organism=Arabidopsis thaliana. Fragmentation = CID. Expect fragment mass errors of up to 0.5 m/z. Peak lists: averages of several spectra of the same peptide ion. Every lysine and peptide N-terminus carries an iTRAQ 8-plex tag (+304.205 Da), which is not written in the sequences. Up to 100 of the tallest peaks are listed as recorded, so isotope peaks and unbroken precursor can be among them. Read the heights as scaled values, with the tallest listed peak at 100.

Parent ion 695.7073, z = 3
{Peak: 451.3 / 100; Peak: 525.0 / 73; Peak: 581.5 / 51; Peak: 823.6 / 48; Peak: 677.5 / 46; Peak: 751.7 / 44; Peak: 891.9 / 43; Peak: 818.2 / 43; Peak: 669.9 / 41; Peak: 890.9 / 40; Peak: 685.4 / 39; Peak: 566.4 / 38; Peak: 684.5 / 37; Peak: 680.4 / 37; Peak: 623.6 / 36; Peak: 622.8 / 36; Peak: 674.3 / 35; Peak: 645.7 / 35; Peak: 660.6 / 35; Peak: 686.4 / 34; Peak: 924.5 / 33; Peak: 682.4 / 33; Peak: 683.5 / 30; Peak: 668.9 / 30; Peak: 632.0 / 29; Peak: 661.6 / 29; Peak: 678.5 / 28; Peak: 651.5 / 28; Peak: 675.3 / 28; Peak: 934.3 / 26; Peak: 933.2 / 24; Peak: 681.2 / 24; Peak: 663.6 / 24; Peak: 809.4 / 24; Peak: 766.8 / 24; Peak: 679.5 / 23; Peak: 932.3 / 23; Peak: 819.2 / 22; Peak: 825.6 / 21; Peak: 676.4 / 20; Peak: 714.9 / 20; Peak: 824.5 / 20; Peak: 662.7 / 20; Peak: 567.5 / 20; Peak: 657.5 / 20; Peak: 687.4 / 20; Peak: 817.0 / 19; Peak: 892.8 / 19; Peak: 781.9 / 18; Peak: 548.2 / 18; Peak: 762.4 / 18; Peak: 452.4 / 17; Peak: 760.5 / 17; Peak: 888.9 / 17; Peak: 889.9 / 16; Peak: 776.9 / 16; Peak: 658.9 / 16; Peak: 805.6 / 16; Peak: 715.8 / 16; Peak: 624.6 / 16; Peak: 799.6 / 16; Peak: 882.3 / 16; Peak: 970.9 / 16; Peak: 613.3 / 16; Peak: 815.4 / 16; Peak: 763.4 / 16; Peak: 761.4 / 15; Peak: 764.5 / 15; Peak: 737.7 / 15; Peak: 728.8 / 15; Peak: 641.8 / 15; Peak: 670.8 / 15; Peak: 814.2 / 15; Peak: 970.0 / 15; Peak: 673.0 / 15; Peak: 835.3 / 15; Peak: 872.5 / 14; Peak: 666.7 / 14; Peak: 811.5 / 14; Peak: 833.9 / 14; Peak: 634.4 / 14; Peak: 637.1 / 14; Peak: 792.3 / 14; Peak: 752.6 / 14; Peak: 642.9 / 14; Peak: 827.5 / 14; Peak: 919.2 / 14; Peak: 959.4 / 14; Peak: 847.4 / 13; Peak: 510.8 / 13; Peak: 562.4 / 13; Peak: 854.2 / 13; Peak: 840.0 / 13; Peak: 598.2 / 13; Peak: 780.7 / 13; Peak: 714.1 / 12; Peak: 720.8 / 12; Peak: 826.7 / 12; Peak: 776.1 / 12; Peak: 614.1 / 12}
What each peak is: 451.3 = y1 +K | 566.4 = y2 +D | 679.5 = y3 +L | 823.6 = y5 +GS | 924.5 = y6 +T | 762.4 = y11²⁺ | 562.4 = b3 +AAD | 677.5 = b4 +D | 525.0 = b7²⁺ +SHF | 581.5 = b8²⁺ +L | 632.0 = b9²⁺ +T | 660.6 = b10²⁺ +G | 760.5 = b12²⁺ +SL | 818.2 = b13²⁺ +D | 452.4 = y1 13C | 824.5 = y5 13C
Leading candidate: AADDSHFLTGSLDK [99%]
Mods: only the fixed ones; Theoretical neutral mass: 2084.1000 Da; Bond coverage: 9 of 13; Organism: Arabidopsis thaliana; Order taken from the database: A1-D3, S5-F7